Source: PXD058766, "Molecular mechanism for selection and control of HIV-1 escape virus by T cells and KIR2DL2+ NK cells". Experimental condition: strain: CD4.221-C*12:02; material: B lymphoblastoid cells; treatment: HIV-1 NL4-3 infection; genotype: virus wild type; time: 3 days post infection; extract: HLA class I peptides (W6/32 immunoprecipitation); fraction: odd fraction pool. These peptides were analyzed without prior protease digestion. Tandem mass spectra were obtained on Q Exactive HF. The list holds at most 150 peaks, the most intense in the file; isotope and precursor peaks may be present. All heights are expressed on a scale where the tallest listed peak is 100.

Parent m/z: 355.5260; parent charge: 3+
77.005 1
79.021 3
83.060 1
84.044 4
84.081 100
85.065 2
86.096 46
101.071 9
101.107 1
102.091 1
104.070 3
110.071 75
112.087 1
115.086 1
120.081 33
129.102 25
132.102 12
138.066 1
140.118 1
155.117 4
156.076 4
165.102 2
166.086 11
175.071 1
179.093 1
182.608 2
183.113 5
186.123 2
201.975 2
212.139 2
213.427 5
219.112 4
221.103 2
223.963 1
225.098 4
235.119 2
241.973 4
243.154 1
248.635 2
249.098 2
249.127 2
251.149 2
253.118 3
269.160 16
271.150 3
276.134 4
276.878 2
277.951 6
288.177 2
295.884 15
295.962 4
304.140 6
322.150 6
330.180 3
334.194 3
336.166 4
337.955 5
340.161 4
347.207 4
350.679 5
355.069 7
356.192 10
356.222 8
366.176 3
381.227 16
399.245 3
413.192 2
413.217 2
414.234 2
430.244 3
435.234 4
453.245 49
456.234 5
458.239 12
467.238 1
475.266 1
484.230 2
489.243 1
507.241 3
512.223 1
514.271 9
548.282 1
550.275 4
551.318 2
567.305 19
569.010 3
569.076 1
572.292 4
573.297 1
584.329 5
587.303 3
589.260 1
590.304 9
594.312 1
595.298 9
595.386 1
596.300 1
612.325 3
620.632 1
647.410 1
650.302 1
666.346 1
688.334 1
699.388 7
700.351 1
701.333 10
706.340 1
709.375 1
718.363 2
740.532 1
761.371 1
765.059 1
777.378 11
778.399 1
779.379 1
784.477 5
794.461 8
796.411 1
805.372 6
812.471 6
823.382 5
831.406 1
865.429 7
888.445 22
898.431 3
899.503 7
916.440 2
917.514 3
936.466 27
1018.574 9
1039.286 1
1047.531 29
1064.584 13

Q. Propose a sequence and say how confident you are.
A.
1. KAFQHPSHL | 99%

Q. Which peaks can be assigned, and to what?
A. 84.044 [immonium Q-NH3], 84.081 [immonium K-NH3], 86.096 [immonium L/I], 101.071 [immonium Q], 101.107 [a1], 110.071 [immonium H], 120.081 [immonium F], 132.102 [y1], 165.102 [b3-H2O 2+], 183.113 [b2-NH3], 219.112 [int. AF], 225.098 [int. SH], 235.119 [int. HP], 251.149 [y2-H2O], 269.160 [y2], 276.134 [int. FQ], 304.140 [int. HPS-H2O], 322.150 [int. HPS], 330.180 [b3-NH3], 347.207 [b3], 350.679 [y6-H2O 2+], 413.192 [int. FQH], 435.234 [y4-H2O], 453.245 [y4], 458.239 [b4-NH3], 467.238 [b8 2+], 475.266 [b4], 484.230 [int. AFQH], 572.292 [y5-H2O], 573.297 [y5-H2O isotope], 584.329 [a5], 590.304 [y5], 594.312 [b5-H2O], 595.298 [b5-NH3], 596.300 [b5-NH3 isotope], 612.325 [b5], 700.351 [y6-H2O], 701.333 [y6-NH3], 709.375 [b6], 718.363 [y6], 778.399 [b7-H2O], 779.379 [b7-NH3], 796.411 [b7], 865.429 [y7], 916.440 [b8-NH3], 936.466 [y8]

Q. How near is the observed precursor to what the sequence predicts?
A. The error is -0.1 ppm, given a calculated m/z of 355.5260.

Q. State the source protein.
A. Zinc finger protein 317 (ZNF317, Q96PQ6, Homo sapiens), residues 341 to 349.